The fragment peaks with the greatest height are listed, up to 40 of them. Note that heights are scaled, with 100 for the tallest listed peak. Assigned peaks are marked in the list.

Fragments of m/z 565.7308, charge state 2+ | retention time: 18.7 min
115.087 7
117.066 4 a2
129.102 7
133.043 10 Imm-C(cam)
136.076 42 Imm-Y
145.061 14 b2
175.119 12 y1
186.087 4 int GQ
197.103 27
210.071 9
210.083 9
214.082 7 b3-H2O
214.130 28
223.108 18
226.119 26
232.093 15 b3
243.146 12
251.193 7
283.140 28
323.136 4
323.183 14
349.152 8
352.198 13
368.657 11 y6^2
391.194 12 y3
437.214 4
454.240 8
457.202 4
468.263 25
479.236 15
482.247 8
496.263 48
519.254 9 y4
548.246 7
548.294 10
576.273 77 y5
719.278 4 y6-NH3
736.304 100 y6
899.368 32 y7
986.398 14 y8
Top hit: SGSYC[Carbamidomethyl]GQSER
ID confidence: 0.99
Chemical formula: C43H67N15O19S; Calculated mass: 1129.4458 Da; Matched intensity: 51%; Taxon: Homo sapiens; Measured neutral mass: 1129.447 Da

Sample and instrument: In terms of species, the sample is from Homo sapiens. Sample conditions: material: stimulated saliva; extract: LysC and trypsin digest; method: nano-LC C18 reversed phase, Q Exactive HF, top12 DDA HCD. Digestion: trypsin. Which fragmentation method? HCD.